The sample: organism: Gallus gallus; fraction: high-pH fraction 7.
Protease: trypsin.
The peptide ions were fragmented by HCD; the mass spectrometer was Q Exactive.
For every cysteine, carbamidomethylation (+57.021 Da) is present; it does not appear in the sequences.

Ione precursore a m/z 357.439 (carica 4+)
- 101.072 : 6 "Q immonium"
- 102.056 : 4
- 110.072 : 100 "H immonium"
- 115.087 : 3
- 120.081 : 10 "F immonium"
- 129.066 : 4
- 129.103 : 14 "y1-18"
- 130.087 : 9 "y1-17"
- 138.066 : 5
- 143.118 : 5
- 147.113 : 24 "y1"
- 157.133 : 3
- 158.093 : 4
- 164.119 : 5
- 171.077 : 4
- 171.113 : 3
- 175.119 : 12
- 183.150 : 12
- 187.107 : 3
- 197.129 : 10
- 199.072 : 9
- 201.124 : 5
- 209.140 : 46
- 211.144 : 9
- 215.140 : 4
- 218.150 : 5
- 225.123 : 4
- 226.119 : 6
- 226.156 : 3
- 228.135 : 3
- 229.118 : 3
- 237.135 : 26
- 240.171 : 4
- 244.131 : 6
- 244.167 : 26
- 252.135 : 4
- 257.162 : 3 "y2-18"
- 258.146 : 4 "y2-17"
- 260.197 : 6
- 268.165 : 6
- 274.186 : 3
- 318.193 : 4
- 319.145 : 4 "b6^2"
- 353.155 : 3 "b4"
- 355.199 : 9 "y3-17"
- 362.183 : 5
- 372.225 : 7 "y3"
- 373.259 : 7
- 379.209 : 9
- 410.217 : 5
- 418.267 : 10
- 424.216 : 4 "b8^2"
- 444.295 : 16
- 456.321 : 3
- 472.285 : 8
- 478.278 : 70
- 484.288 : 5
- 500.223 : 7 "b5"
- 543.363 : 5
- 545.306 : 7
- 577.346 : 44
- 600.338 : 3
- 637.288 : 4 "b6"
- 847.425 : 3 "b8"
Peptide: HGSAFHPIHAPQK
Estimated probability: 0.99
Formula: C65H95N21O16
Calculated mass: 1425.7266 Da
Share of listed intensity explained: 32%
Bonds covered: 6 of 12